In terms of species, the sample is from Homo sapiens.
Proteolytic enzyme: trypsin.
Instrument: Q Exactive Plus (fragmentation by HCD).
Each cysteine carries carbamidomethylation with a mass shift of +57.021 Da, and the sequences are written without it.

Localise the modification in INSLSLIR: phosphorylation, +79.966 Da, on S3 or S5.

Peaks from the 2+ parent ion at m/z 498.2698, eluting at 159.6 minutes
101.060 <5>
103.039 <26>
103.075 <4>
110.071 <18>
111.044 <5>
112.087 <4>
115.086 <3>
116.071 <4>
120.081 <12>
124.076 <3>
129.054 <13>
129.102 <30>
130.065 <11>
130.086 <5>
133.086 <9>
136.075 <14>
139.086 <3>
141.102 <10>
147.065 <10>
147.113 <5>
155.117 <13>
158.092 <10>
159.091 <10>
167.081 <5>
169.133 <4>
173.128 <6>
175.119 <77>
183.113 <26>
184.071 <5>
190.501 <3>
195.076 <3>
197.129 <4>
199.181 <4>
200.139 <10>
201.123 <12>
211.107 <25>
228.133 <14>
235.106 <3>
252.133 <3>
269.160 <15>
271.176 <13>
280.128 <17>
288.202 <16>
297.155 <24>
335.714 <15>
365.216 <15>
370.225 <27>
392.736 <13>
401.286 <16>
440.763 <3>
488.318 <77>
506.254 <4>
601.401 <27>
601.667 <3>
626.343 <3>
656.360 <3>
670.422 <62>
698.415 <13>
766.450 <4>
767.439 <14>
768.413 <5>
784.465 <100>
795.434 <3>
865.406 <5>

Ion evidence (y4 at 488.318 and y5 at 601.401) fits S3, not S5. S3 bears the modification, and the peptide is INS[+79.9663]LSLIR.

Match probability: 0.99
Matched peaks: 112.087 [imm R-NH3], 158.092 [y1-NH3], 173.128 [internal-LS-CO], 175.119 [y1], 183.113 [internal-LS-H2O], 200.139 [a2], 201.123 [internal-LS], 211.107 [b2-NH3], 228.133 [b2], 271.176 [y2-NH3], 288.202 [y2], 297.155 [b3-H3PO4], 335.714 [y6-H3PO4++], 392.736 [y7-H3PO4++], 401.286 [y3], 488.318 [y4], 601.401 [y5], 670.422 [y6-H3PO4], 784.465 [y7-H3PO4]